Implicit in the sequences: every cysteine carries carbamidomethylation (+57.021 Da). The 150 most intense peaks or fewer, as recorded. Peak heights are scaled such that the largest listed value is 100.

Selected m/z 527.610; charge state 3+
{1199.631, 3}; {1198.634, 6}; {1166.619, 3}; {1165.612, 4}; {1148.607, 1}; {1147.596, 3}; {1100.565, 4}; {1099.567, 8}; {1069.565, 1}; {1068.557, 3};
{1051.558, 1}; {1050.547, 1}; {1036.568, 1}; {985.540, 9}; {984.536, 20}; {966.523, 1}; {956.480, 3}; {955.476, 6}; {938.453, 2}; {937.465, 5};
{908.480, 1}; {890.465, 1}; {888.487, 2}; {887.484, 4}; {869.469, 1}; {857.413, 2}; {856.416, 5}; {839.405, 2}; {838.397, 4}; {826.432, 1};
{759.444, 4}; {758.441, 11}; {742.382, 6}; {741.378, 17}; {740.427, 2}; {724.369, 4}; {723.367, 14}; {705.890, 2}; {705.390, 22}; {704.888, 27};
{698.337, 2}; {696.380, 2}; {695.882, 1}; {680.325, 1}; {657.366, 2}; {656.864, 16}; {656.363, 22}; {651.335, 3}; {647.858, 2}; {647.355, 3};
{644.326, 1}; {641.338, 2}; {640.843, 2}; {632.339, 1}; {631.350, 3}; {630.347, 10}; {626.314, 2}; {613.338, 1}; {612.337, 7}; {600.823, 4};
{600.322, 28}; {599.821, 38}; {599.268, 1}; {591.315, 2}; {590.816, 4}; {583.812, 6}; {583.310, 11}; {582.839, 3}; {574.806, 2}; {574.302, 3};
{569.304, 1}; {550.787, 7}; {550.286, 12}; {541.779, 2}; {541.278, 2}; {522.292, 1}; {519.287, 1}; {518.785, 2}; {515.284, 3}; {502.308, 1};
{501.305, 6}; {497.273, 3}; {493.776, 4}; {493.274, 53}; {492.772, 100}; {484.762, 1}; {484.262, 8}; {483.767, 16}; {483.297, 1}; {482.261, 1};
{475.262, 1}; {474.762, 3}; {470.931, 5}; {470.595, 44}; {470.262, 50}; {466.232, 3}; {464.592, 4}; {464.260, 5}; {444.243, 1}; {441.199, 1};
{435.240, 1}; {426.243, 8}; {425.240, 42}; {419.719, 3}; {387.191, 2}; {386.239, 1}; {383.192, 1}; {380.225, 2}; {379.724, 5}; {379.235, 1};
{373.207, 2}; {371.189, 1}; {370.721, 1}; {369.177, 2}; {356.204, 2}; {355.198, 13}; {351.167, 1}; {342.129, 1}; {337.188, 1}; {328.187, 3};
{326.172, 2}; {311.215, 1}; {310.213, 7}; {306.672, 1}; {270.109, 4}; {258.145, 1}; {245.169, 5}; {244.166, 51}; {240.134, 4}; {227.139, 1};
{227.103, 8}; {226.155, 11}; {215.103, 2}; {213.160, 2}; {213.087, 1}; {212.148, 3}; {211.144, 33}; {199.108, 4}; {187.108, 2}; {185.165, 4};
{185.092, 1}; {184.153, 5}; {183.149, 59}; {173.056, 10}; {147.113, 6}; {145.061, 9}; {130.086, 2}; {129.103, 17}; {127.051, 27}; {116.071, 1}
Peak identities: 147.113 is y1; 244.166 is y2; 373.207 is y3; 187.108 is y3(2+); 501.305 is y4; 630.347 is y5; 758.441 is y6; 379.724 is y6(2+); 887.484 is y7; 444.243 is y7(2+); 984.536 is y8; 492.772 is y8(2+); 1099.567 is y9; 550.286 is y9(2+); 1198.634 is y10; 599.821 is y10(2+); 656.363 is y11(2+); 704.888 is y12(2+); 470.262 is y12(3+); 173.056 is b2; 270.109 is b3; 383.192 is b4; 482.261 is b5; 129.103 is y1-H2O; 130.086 is y1-NH3; 226.155 is y2-H2O; 227.139 is y2-NH3; 355.198 is y3-H2O; 483.297 is y4-H2O; 612.337 is y5-H2O; 306.672 is y5-H2O(2+); 740.427 is y6-H2O; 370.721 is y6-H2O(2+); 869.469 is y7-H2O; 435.240 is y7-H2O(2+); 966.523 is y8-H2O; 483.767 is y8-H2O(2+); 484.262 is y8-NH3(2+); 541.278 is y9-H2O(2+); 590.816 is y10-H2O(2+); 647.355 is y11-H2O(2+); 695.882 is y12-H2O(2+); 696.380 is y12-NH3(2+); 145.061 is a2; 183.149 is int PI-CO; 185.092 is int DP-CO; 185.165 is int IV-CO; 199.108 is int PE-CO; 211.144 is int PI; 213.087 is int DP; 213.160 is int IV; 215.103 is int VD; 227.103 is int PE; 240.134 is int EK-H2O; 258.145 is int EK; 310.213 is int PIV; 326.172 is int DPI; 328.187 is int IVD; 342.129 is int DPE; 369.177 is int EKE-H2O; 386.239 is int KEK; 387.191 is int EKE; 425.240 is int DPIV; 441.199 is int VDPE; 515.284 is int EKEK; 522.292 is int PIVDP; 651.335 is int PIVDPE; 741.378 is int PEKEKE; 184.153 is int PI-CO isotope; 212.148 is int PI isotope; 245.169 is y2 isotope; 311.215 is int PIV isotope; 356.204 is y3-H2O isotope; 380.225 is y6(2+) isotope; 426.243 is int DPIV isotope; 470.595 is y12(3+) isotope; 470.931 is y12(3+) 2nd isotope; 484.762 is y8-NH3(2+) isotope; 493.274 is y8(2+) isotope; 493.776 is y8(2+) 2nd isotope; 502.308 is y4 isotope; 541.779 is y9-H2O(2+) isotope; 550.787 is y9(2+) isotope; 591.315 is y10-H2O(2+) isotope; 600.322 is y10(2+) isotope; 600.823 is y10(2+) 2nd isotope; 613.338 is y5-H2O isotope; 631.350 is y5 isotope; 647.858 is y11-H2O(2+) isotope; 656.864 is y11(2+) isotope; 657.366 is y11(2+) 2nd isotope; 705.390 is y12(2+) isotope; 705.890 is y12(2+) 2nd isotope; 742.382 is int PEKEKE isotope; 759.444 is y6 isotope; 888.487 is y7 isotope; 985.540 is y8 isotope; 1100.565 is y9 isotope; 1199.631 is y10 isotope
Peptide candidates:
#1 GDPIVDPEKEKEPK [0.99]
Chemical formula: C69H113N17O25; Monoisotopic mass: 1579.8094 Da; Explained intensity: 85%; Cleavages seen: 12 of 13; Neutral mass: 1579.808 Da; Order not shown by the fragments: G1-D2

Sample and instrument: The sample analysed here came from Homo sapiens. Ion dissociation was performed by HCD.